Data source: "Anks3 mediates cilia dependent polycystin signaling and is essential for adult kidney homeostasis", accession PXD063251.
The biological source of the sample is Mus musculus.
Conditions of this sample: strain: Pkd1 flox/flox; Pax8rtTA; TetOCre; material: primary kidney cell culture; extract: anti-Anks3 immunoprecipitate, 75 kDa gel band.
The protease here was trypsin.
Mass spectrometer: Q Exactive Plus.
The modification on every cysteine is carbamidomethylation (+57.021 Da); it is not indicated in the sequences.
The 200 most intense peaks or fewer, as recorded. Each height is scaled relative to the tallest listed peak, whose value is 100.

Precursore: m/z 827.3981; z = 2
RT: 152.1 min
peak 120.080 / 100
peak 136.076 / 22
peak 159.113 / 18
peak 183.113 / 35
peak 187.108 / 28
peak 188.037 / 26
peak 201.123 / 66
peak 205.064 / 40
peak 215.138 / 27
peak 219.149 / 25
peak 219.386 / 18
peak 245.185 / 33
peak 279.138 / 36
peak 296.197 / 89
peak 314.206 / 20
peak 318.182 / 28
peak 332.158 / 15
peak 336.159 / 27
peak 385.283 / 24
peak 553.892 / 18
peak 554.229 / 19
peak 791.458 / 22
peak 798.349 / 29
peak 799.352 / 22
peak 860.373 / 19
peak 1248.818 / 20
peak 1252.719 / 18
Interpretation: VTLVAEENPFSMGM(ox)L [0.90]
Mods: oxidation on M14
Formula: C72H116N16O24S2
Calculated mass: 1652.7790 Da
Precursor error: +1.6 ppm
Backbone bonds with an ion: 6 of 14
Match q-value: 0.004
Cleavage: one end was not made by the enzyme
Identified fragments:
279.138,y(2)
336.159,y(3)
554.229,y(5)
798.349,y(7)
201.123,b(2)
314.206,b(3)
215.138,y(2)-CH4SO
183.113,b(2)-H2O
296.197,b(3)-H2O
205.064,int GM(ox)
332.158,int PFS
120.080,immonium F
799.352,y(7) 13C